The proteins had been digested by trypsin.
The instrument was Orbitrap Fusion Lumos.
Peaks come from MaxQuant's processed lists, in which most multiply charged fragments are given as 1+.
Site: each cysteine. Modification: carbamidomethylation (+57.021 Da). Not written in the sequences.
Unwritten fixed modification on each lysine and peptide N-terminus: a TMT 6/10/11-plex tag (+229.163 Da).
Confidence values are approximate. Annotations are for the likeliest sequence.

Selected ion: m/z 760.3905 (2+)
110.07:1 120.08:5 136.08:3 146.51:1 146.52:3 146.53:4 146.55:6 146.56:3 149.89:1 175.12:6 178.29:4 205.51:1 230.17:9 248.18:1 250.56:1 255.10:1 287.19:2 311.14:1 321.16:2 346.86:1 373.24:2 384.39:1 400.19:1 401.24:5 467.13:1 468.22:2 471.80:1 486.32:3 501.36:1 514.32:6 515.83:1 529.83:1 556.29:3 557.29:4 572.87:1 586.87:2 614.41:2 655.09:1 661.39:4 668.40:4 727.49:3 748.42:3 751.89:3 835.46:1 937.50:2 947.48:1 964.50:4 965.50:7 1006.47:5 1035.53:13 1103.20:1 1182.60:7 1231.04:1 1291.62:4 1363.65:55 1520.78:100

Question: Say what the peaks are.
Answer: 120.08 imm(F) | 136.08 imm(Y) | 175.12 y1 | 230.17 whole tag | 287.19 b1 | 321.16 y2-NH3 | 373.24 a2 | 401.24 b2 | 468.22 y3-NH3 | 486.32 a3 | 514.32 b3 | 556.29 y4 | 661.39 b4 | 748.42 b5 | 751.89 p-NH3^2 | 835.46 b6 | 964.50 b7 | 1006.47 y8 | 1035.53 b8 | 1182.60 b9

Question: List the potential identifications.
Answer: GNLFSSQ(deam)AFYR (high, 99%)

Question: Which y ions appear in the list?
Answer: y1, y4 and y8.